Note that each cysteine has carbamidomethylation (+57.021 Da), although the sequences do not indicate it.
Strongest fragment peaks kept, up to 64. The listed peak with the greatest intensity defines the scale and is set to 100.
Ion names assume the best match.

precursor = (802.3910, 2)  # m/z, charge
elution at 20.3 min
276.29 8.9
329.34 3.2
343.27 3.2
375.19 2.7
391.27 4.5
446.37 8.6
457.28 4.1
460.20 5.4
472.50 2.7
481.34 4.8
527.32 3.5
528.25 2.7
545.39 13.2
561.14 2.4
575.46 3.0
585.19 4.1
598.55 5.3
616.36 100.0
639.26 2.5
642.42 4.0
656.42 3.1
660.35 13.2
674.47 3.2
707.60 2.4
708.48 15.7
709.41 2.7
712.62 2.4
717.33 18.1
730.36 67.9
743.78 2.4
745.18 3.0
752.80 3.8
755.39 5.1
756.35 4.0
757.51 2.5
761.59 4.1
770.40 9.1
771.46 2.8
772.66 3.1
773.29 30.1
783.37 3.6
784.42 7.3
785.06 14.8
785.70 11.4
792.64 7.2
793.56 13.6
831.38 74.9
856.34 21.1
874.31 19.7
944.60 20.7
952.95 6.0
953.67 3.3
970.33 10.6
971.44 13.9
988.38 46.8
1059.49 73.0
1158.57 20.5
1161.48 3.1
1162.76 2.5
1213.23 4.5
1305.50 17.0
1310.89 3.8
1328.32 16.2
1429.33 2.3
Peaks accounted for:
y2 +TR: 276.29
y3 +D: 391.27
y5 +PQ: 616.36
y6 +N: 730.36
y7 +T: 831.38
y8 +I: 944.60
y9 +D: 1059.49
y10 +V: 1158.57
y11 +M[+15.9949]: 1305.50
y12++ +Q: 717.33
b4: 446.37
b5 +V: 545.39
b6 +D: 660.35
b7 +I: 773.29
b8 +T: 874.31
b9 +N: 988.38
y12-H2O++: 708.48
b5-H2O: 527.32
b6-H2O: 642.42
b7-H2O: 755.39
b8-H2O: 856.34
b9-H2O: 970.33
b9-NH3: 971.44
prec-H2O++: 793.56
Top hit: VAQM[+15.9949]VDITNPQDTR, probability 99%
PTMs: oxidation on M4
Calculated monoisotopic mass: 1602.7672 Da
Precursor mass error: +0.2 ppm
Cleavages seen: 10 of 13
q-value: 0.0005
Protein: 3-aminobutyryl-CoA ammonia lyase (kal_1, A0A136WGP9)
Measured neutral mass: 1602.767 Da
Order not fixed by the main ion series: V1-A2, P10-Q11, T13-R14

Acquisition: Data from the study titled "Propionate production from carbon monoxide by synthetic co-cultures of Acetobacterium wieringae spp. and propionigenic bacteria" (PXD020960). The study covers Acetobacterium wieringae and Anaerotignum neopropionicum DSM 3847. Sample details: strain: Acetobacterium wieringae strain JM + Anaerotignum neopropionicum DSM 3847; material: cell pellet; treatment: carbon monoxide with 20 mM acetate; medium: basal medium with 1 mM formate, 0.1 g/L yeast extract, 20 mM acetate, CO/N2/CO2 (50:30:20) headspace; time: day 15; extract: SDS lysate, in-gel trypsin digest; fraction: gel slice 3. The protease here was trypsin. Recorded with CID fragmentation (instrument: LTQ Orbitrap). The fragment scans are low resolution (about ±0.5 m/z).